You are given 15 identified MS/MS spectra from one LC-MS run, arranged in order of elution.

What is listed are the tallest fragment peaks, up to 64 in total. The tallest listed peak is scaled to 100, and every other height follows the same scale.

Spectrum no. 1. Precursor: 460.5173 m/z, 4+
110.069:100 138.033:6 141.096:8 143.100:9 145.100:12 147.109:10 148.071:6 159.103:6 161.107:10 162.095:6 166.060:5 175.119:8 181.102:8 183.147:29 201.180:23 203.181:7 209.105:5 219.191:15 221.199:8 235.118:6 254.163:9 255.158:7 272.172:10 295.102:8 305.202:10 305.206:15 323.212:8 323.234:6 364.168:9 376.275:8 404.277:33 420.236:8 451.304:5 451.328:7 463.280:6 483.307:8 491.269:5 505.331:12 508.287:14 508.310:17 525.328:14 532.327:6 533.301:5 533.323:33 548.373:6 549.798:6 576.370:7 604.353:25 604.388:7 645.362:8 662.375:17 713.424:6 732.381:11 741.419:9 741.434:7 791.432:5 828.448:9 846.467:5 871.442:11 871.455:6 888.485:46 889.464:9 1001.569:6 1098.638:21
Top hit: [iTRAQ8plex]-VEAHPIPEHPRPR
How sure: 0.99
Formula: C75[13C]7H131N26[15N]O21
Bonds covered: 11 of 12
What each peak is: H immonium at 110.069, y1 at 175.119, int AH at 209.105, int HP at 235.118, y2-H2O at 254.163, y2 at 272.172, b1 at 404.277, a2 at 505.331, y4 at 525.328, b2 at 533.323, a3 at 576.370, b3 at 604.353, y5-NH3 at 645.362, y5 at 662.375, a4 at 713.424, b4 at 741.419, y6 at 791.432, y7-NH3 at 871.455, y7 at 888.485, y8 at 1001.569, y9 at 1098.638

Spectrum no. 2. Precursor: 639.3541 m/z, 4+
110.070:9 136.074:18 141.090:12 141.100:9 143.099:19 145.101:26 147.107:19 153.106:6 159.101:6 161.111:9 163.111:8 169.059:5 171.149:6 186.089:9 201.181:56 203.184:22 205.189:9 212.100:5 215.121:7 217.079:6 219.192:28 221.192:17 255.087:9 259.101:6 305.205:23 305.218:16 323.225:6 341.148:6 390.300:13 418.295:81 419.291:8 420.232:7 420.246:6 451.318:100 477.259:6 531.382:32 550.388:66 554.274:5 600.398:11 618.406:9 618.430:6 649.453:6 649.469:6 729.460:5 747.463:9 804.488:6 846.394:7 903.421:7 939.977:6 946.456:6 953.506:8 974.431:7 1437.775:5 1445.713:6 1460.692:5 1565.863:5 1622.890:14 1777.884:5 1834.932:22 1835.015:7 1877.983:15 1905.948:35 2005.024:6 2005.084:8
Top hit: [iTRAQ8plex]-ILSEGQGYERPNEGAVVK[iTRAQ8plex]
How sure: 0.99
Formula: C98[13C]14H184N30[15N]2O35
Bonds covered: 13 of 17
Protein match: peptidylprolyl isomerase (Ahy_A04g019835, A0A445DGU8)
What each peak is: Y immonium at 136.074, int GQ at 186.089, int PNE at 341.148, a1 at 390.300, b1 at 418.295, y1 at 451.318, b2 at 531.382, y2 at 550.388, b3-H2O at 600.398, b3 at 618.406, y3 at 649.453, b4 at 747.463, b5 at 804.488, b10 at 1437.775, y11 at 1565.863, y12 at 1622.890, b13 at 1777.884, b14 at 1834.932, b15 at 1905.948, b16 at 2005.024

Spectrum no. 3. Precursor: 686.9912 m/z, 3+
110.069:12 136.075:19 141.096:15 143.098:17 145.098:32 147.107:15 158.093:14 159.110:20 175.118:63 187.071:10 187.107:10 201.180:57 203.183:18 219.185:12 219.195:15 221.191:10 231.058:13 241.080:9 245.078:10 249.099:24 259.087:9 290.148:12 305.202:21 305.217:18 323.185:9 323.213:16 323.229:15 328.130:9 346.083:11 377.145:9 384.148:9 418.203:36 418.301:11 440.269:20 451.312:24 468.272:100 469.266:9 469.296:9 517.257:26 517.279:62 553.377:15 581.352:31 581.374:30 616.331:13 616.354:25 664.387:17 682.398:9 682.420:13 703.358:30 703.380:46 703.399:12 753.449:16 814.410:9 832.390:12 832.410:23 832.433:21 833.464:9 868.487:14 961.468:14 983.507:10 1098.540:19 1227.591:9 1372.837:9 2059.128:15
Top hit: [iTRAQ8plex]-YLTADDDEESVVQDR
How sure: 0.99
Formula: C79[13C]7H135N22[15N]O35
Bonds covered: 14 of 14
What each peak is: Y immonium at 136.075, y1-NH3 at 158.093, y1 at 175.118, int AD at 187.071, int SV at 187.107, int DE at 245.078, y2 at 290.148, tag ion at 305.217, y3 at 418.203, b1 at 468.272, y4 at 517.279, a2 at 553.377, b2 at 581.352, y5 at 616.331, b3-H2O at 664.387, b3 at 682.398, y6 at 703.380, b4 at 753.449, y7-H2O at 814.410, y7 at 832.410, b5 at 868.487, y8 at 961.468, b6 at 983.507, b7 at 1098.540, b8 at 1227.591

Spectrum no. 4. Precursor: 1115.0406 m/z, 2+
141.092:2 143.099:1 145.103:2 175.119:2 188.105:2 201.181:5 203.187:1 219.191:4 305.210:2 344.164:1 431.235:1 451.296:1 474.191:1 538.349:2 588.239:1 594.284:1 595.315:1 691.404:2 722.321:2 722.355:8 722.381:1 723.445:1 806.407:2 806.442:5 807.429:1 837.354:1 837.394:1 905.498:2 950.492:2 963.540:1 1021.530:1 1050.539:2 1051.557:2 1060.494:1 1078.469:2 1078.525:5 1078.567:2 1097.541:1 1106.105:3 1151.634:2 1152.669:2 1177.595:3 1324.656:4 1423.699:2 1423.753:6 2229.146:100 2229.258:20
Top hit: [Acetyl]-SK[iTRAQ8plex]EDVFVGAIDQGTSSSR
How sure: 0.99
Formula: C87[13C]7H153N26[15N]O35
Bonds covered: 10 of 17
Protein match: glycerol kinase (Ahy_B09g095669, A0A444XFP2)
What each peak is: y1 at 175.119, y6 at 594.284, b3 at 691.404, y7 at 722.355, b4 at 806.407, y8 at 837.354, b5 at 905.498, y17++ at 1050.539, y11-H2O at 1060.494, y11 at 1078.525, b7 at 1151.634, y12 at 1177.595, y13 at 1324.656, y14 at 1423.699, parent at 2229.146

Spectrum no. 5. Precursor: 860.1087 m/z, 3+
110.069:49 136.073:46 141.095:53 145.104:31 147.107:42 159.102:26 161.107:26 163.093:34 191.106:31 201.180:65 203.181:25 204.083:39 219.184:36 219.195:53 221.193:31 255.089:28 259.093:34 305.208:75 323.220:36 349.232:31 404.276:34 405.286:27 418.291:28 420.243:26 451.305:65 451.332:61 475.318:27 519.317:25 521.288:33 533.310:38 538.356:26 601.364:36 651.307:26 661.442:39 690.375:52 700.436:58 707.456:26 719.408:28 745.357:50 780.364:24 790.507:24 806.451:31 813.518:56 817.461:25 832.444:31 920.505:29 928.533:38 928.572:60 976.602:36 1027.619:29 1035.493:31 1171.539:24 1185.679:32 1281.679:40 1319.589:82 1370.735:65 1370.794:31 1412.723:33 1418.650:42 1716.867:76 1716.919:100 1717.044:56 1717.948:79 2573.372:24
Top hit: [iTRAQ8plex]-TDDGSWSHEVAISVEPLK[iTRAQ8plex]
How sure: 0.90
Formula: C100[13C]14H180N28[15N]2O37
Bonds covered: 8 of 17
Protein match: Selenium-binding protein (Ahy_B03g068764, A0A445AAR7)
What each peak is: H immonium at 110.069, b2 at 521.288, y3 at 661.442, b11++ at 745.357, b5 at 780.364, y4 at 790.507, y6 at 976.602, b9 at 1319.589, y10-H2O at 1370.794, b10 at 1418.650

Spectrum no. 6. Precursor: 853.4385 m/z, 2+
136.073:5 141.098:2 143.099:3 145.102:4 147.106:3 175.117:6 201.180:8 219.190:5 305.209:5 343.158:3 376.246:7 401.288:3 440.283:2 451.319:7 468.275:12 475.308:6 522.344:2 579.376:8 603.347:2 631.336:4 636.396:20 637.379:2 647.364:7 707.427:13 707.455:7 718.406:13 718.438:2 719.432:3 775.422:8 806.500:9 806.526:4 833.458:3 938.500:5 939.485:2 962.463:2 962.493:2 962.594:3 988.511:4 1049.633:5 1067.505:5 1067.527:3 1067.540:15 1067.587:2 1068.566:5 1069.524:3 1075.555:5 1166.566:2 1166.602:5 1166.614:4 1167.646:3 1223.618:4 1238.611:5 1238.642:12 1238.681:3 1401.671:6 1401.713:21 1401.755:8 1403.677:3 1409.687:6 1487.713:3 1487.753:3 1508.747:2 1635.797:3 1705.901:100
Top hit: [iTRAQ8plex]-YYLEDTSEILR
How sure: 0.90
Formula: C70[13C]7H120N17[15N]O25
Bonds covered: 6 of 10
Protein match: alpha,alpha-trehalose-phosphate synthase (UDP-forming) (DS421_19g672170, A0A6B9VFY2)
What each peak is: Y immonium at 136.073, y1 at 175.117, tag ion at 305.209, y3 at 401.288, a1 at 440.283, b1 at 468.275, a2 at 603.347, b2 at 631.336, y6 at 718.406, y8 at 962.493, b5 at 988.511, y9 at 1075.555, y10 at 1238.611

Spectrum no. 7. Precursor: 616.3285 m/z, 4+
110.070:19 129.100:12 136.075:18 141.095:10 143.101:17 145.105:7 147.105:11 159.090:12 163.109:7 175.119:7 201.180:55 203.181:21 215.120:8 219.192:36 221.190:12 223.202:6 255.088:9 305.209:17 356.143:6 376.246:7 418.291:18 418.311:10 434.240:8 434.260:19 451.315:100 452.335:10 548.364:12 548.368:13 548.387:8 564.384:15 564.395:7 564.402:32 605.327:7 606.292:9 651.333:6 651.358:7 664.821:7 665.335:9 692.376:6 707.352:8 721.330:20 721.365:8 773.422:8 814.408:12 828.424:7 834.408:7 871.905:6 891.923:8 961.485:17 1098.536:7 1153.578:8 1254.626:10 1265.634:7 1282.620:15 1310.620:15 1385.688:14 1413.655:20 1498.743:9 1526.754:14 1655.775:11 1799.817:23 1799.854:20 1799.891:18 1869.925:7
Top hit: [iTRAQ8plex]-AGMSYFHETIWMGVPK[iTRAQ8plex]
How sure: 0.99
Formula: C100[13C]14H172N26[15N]2O28S2
Bonds covered: 9 of 15
What each peak is: H immonium at 110.070, Y immonium at 136.075, W immonium at 159.090, b1 at 376.246, y1 at 451.315, y2 at 548.368, b4 at 651.333, b9++ at 664.821, b10++ at 721.365, b5 at 814.408, b6 at 961.485, b7 at 1098.536, b9-H2O at 1310.620

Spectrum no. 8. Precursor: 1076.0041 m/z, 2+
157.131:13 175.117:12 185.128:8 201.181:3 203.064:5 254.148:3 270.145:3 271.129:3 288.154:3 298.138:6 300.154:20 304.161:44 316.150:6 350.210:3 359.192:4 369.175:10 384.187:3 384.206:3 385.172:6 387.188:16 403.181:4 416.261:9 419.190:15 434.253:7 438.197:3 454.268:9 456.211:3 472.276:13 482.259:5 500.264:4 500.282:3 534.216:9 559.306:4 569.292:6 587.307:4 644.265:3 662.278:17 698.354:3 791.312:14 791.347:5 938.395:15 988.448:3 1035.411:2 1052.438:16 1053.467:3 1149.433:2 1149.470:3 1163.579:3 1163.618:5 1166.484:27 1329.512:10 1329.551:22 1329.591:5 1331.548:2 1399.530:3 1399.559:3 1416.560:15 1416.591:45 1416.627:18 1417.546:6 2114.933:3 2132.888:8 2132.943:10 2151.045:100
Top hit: [iTRAQ8plex]-EYFEDSFSPTIDAAVR
How sure: 0.90
Formula: C90[13C]7H143N22[15N]O32
Bonds covered: 4 of 15
What each peak is: y1 at 175.117, y4 at 416.261, b1 at 434.253, b5 at 988.448, y11 at 1163.618, parent at 2151.045

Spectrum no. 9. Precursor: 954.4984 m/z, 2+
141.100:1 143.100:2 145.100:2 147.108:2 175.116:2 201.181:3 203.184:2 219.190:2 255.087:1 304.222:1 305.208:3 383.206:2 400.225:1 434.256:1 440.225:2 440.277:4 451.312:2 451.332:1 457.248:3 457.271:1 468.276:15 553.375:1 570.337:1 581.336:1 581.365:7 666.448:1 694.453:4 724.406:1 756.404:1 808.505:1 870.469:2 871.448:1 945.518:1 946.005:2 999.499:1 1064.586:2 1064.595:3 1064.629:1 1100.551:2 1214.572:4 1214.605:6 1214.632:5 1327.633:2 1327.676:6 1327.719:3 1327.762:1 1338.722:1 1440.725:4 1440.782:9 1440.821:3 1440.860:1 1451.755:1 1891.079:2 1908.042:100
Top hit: [iTRAQ8plex]-YLINTENWLGPQR
How sure: 0.99
Formula: C80[13C]7H134N23[15N]O24
Bonds covered: 11 of 12
Protein match: Lysosomal Pro-X carboxypeptidase (Ahy_B01g053196, A0A445ARC0)
What each peak is: y1 at 175.116, y3-NH3 at 383.206, y3 at 400.225, y4-NH3 at 440.225, a1 at 440.277, y4 at 457.248, b1 at 468.276, a2 at 553.375, y5 at 570.337, b2 at 581.365, a3 at 666.448, b3 at 694.453, y6 at 756.404, y7 at 870.469, parent-H2O++ at 945.518, parent-NH3++ at 946.005, y8 at 999.499, y9 at 1100.551, y10 at 1214.605, y11 at 1327.676, b8 at 1338.722, y12 at 1440.782, b9 at 1451.755, parent at 1908.042

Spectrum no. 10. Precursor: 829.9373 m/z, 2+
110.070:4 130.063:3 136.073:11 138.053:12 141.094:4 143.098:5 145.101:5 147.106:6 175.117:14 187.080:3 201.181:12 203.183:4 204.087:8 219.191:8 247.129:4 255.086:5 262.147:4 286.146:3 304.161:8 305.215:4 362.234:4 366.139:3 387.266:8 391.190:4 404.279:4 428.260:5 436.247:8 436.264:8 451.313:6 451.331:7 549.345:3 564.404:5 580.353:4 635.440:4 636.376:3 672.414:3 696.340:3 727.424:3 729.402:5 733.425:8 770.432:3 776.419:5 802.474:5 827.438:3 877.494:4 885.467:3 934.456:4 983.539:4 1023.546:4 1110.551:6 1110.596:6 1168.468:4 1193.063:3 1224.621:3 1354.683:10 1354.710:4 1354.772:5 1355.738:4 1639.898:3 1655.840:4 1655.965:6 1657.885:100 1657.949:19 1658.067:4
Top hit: [iTRAQ8plex]-MISGMYLGDIVR
How sure: 0.90
Formula: C66[13C]7H123N18[15N]O20S2
Bonds covered: 6 of 11
What each peak is: Y immonium at 136.073, y1 at 175.117, tag ion at 305.215, y3 at 387.266, b1 at 436.247, b2 at 549.345, b3 at 636.376, y6 at 672.414, y9 at 1023.546, y10 at 1110.551

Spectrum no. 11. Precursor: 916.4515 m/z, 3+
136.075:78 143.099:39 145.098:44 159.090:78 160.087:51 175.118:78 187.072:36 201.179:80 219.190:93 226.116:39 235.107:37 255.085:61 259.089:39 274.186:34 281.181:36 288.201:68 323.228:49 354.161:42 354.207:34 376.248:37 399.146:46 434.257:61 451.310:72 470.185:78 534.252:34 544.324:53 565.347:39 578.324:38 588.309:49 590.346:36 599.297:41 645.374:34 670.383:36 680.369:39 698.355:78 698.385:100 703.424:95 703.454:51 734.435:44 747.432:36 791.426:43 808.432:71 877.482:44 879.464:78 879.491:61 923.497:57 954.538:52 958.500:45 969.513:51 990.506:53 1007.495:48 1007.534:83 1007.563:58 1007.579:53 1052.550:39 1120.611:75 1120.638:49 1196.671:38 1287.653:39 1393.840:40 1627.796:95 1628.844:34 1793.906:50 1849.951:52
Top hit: [iTRAQ8plex]-EYTPQQYADNLLQAYTQQLR
How sure: 0.99
Formula: C115[13C]7H187N32[15N]O39
Bonds covered: 10 of 19
Protein match: GDSL esterase/lipase (Ahy_A10g051274, A0A445BCB9)
What each peak is: Y immonium at 136.075, y1 at 175.118, y2 at 288.201, b1 at 434.257, y4 at 544.324, y5 at 645.374, a3 at 670.383, b3-H2O at 680.369, b3 at 698.355, y6 at 808.432, y7 at 879.464, y8-NH3 at 990.506, y8 at 1007.534, y9 at 1120.611, b11 at 1627.796

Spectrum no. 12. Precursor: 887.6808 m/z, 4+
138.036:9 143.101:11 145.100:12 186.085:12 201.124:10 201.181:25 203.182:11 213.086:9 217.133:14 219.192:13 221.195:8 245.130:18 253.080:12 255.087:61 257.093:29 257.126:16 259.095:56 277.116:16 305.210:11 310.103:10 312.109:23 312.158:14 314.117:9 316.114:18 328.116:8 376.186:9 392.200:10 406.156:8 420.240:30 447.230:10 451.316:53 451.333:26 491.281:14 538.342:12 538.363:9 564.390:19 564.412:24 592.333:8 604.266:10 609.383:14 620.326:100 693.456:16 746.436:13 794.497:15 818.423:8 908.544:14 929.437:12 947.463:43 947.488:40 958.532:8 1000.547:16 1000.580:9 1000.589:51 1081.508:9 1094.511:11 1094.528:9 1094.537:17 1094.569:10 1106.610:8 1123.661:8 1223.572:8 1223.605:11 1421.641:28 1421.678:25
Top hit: [iTRAQ8plex]-DAEPTEFEESVGQALFDLENTNQDLK[iTRAQ8plex]
How sure: 0.90
Formula: C140[13C]14H239N37[15N]2O56
Bonds covered: 9 of 25
Protein match: 40S ribosomal protein S7 (Ahy_B03g065849, A0A445A2S0)
What each peak is: int GQA at 257.126, tag ion at 305.210, int LFD at 376.186, b1 at 420.240, y1 at 451.316, b2 at 491.281, y2 at 564.412, a3 at 592.333, b3 at 620.326, b5 at 818.423, b6-H2O at 929.437, b6 at 947.463, b7 at 1094.528, b8 at 1223.572, b10-H2O at 1421.641

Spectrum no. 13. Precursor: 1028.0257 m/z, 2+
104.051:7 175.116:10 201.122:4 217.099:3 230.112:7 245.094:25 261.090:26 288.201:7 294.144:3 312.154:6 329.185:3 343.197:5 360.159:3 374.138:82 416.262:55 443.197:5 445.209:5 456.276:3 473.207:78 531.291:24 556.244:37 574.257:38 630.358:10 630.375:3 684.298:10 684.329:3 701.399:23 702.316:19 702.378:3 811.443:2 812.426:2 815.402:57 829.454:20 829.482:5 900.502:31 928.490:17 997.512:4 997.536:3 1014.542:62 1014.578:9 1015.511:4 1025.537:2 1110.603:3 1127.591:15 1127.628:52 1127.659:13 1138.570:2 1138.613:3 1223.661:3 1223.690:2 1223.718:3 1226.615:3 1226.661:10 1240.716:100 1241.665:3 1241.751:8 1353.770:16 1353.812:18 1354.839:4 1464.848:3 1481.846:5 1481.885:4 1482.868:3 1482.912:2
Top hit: [Acetyl]-AMEVTQILLNAQAVDGALR
How sure: 0.99
Formula: C88H151N25O29S
Bonds covered: 16 of 18
What each peak is: M immonium at 104.051, y1 at 175.116, int VT at 201.122, a2 at 217.099, b2 at 245.094, int ME at 261.090, y2 at 288.201, int VTQ at 329.185, int TQI at 343.197, int MEV at 360.159, b3 at 374.138, y4 at 416.262, b4 at 473.207, y5 at 531.291, b5-H2O at 556.244, b5 at 574.257, y6 at 630.358, b6-H2O at 684.298, y7 at 701.399, b6 at 702.316, y8-H2O at 811.443, y8-NH3 at 812.426, b7 at 815.402, y8 at 829.454, y9 at 900.502, b8 at 928.490, y10-NH3 at 997.512, y10 at 1014.542, y11-NH3 at 1110.603, y11 at 1127.628, b10-NH3 at 1138.570, y12-NH3 at 1223.661, b11 at 1226.661, y12 at 1240.716, y13 at 1353.770, y14 at 1481.846

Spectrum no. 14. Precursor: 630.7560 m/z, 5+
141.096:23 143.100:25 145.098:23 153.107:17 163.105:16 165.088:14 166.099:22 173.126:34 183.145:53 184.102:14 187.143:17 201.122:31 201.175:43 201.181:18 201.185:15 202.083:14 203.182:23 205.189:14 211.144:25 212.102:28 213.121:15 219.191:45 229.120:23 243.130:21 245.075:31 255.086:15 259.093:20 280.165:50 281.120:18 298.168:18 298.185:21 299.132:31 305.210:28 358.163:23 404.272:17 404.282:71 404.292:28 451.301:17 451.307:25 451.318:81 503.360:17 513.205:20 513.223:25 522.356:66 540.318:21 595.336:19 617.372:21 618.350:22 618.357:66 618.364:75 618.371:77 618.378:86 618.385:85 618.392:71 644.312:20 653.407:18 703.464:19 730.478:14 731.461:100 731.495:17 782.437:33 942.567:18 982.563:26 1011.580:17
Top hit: [iTRAQ8plex]-VVDIPNSMTILDELLPISIEMAK[iTRAQ8plex]
How sure: 0.90
Formula: C127[13C]14H241N31[15N]2O42S2
Bonds covered: 7 of 22
What each peak is: tag ion at 305.210, int LDE at 358.163, b1 at 404.282, y1 at 451.318, y2 at 522.356, b3 at 618.378, int PNSMTI at 644.312, a4 at 703.464, b4 at 731.461, y4 at 782.437, y6 at 982.563, b7-H2O at 1011.580

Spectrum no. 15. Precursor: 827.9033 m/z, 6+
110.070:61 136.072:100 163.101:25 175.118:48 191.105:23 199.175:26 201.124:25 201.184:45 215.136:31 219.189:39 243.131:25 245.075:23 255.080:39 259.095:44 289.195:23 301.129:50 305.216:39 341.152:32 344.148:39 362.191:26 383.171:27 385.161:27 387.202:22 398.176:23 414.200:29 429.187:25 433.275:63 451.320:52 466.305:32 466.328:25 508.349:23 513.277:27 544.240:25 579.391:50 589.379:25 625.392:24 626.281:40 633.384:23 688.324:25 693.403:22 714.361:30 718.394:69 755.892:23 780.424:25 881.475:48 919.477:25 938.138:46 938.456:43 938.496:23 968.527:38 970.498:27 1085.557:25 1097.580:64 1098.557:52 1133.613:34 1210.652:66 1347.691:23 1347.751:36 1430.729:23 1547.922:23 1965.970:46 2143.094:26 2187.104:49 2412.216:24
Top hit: [iTRAQ8plex]-QVADYLGTVHHEFHFTPQDGIDAIEDVIYHIESYELTTVR
How sure: 0.90
Formula: C218[13C]7H333N56[15N]O70
Bonds covered: 13 of 39
Protein match: Asparagine synthetase [glutamine-hydrolyzing] (Ahy_B01g051735, A0A445AMV9)
What each peak is: H immonium at 110.070, y1 at 175.118, tag ion at 305.216, int EDV at 344.148, int QDGI at 414.200, b1 at 433.275, y5 at 589.379, int PQDGID at 626.281, b4 at 718.394, y12++ at 755.892, b5 at 881.475, y15++ at 919.477, b22+++ at 938.138, y8 at 968.527, b16-NH3++ at 1085.557, y10 at 1210.652, y11 at 1347.691, y25-NH3++ at 1430.729, b16 at 2187.104, b18 at 2412.216

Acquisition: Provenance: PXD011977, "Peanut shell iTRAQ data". The sample under study is from Arachis hypogaea. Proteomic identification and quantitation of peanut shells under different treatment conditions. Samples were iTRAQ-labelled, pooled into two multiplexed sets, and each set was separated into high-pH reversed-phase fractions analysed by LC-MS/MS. Recorded for this sample: run type: fraction series; material: shell; extract: high-pH reversed-phase peptide fraction; itraq channels: mixed treatment conditions. The proteins underwent trypsin digestion. For these measurements the instrument was TripleTOF 5600.